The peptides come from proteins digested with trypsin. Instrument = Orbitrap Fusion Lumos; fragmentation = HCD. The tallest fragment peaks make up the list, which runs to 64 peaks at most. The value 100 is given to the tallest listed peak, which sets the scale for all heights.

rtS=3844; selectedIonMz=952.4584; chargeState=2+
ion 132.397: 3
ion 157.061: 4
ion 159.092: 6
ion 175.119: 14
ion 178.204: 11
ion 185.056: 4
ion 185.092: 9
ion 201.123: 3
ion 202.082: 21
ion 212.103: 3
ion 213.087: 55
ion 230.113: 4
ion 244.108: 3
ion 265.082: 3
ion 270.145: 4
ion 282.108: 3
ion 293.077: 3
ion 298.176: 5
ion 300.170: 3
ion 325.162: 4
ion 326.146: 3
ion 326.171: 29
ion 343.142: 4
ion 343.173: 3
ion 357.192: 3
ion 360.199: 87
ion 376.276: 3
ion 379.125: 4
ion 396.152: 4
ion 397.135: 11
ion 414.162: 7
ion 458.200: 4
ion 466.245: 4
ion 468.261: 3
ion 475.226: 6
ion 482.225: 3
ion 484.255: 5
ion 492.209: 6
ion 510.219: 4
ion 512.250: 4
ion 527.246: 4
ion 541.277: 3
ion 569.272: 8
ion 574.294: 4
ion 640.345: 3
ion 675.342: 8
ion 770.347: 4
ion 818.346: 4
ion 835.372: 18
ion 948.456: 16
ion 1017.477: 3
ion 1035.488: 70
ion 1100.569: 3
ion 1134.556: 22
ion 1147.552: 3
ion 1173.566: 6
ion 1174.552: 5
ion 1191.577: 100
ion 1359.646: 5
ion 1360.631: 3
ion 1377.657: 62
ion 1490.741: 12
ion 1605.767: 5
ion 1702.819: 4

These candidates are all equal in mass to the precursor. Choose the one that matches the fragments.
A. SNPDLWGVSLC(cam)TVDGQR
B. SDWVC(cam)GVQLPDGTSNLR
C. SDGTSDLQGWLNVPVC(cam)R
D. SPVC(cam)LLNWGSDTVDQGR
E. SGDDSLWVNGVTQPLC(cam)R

Candidate A, SNPDLWGVSLC(cam)TVDGQR.

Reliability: fairly confident, 90%
Peak identities: immonium W 159.09, y1 175.12, b2-NH3 185.06, internal-PD-CO 185.09, internal-SL 201.12, b2 202.08, internal-NP 212.10, internal-PD 213.09, internal-WG 244.11, b3-NH3 282.11, internal-LW 300.17, internal-PDL 326.17, y3-NH3 343.17, internal-LWG 357.19, y3 360.20, b4-H2O 396.15, b4-NH3 397.14, b4 414.16, y4-NH3 458.20, y4 475.23, b5-NH3 510.22, internal-PDLW 512.25, b5 527.25, internal-PDLWG 569.27, y5 574.29, y6 675.34, b7 770.35, y7-NH3 818.35, y7 835.37, y8 948.46, y9-H2O 1017.48, y9 1035.49, y10 1134.56, y11-H2O 1173.57, y11-NH3 1174.55, y11 1191.58, y12-H2O 1359.65, y12-NH3 1360.63, y12 1377.66, y13 1490.74, y14 1605.77, y15 1702.82